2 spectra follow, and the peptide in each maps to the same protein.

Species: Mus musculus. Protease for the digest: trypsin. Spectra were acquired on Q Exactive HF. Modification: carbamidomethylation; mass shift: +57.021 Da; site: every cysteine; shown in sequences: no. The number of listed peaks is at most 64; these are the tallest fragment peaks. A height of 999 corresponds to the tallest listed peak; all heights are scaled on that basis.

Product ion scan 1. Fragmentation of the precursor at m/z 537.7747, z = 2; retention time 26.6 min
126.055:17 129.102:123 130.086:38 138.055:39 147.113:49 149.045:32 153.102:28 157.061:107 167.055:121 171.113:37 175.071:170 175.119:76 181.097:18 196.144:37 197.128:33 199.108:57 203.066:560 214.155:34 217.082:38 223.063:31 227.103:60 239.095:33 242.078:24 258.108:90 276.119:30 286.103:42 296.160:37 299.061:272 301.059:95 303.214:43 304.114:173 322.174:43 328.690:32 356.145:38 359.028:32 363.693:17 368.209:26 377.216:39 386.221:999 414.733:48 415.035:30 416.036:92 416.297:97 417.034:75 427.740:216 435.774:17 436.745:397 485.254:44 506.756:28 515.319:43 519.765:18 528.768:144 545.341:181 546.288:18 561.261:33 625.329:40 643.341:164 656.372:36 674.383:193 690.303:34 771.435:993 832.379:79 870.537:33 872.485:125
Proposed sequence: SDTPEELRK [near certain, 99%]
Ions assigned:
- y1-H2O, 129.102
- y1-NH3, 130.086
- y1, 147.113
- int. TP-CO, 171.113
- a2, 175.071
- int. TP-H2O, 181.097
- int. TP, 199.108
- b2, 203.066
- int. DT, 217.082
- int. PE, 227.103
- a3, 276.119
- b3-H2O, 286.103
- y2, 303.214
- b3, 304.114
- y5-H2O(2+), 328.690
- int. PEE, 356.145
- y6-H2O(2+), 377.216
- y6(2+), 386.221
- y3, 416.297
- y7-H2O(2+), 427.740
- y7(2+), 436.745
- y8-H2O(2+), 485.254
- prec-H2O(2+), 528.768
- y4, 545.341
- int. PEELR, 625.329
- y5-H2O, 656.372
- y5, 674.383
- y6, 771.435
- y7, 872.485

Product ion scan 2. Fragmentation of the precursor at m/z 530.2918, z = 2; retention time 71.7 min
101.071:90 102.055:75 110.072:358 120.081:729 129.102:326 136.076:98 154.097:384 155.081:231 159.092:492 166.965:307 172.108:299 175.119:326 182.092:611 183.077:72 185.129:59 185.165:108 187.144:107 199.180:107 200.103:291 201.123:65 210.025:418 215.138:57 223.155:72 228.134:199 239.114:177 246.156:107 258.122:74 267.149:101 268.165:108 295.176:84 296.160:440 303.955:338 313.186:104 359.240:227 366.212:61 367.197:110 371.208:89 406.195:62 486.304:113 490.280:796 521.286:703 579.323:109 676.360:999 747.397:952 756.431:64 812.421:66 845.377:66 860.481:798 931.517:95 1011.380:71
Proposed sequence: QALAWMIAR [near certain, 99%]
Ions assigned:
- a1, 101.071
- imm W, 159.092
- a2, 172.108
- y1, 175.119
- b2-H2O, 182.092
- b2-NH3, 183.077
- int. AL, 185.129
- b2, 200.103
- y2, 246.156
- int. AW, 258.122
- b3-H2O, 295.176
- b3-NH3, 296.160
- b3, 313.186
- y3, 359.240
- b4-H2O, 366.212
- b4-NH3, 367.197
- int. LAW, 371.208
- y4, 490.280
- prec-H2O(2+), 521.286
- y5, 676.360
- y6, 747.397
- y7, 860.481
- y8, 931.517

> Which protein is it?
Helicase-like transcription factor (Hltf, Q6PCN7).

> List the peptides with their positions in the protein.
QALAWMIAR (246-254), SDTPEELRK (728-736).

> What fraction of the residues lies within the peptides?
A total of 18 of 1003 residues (2%).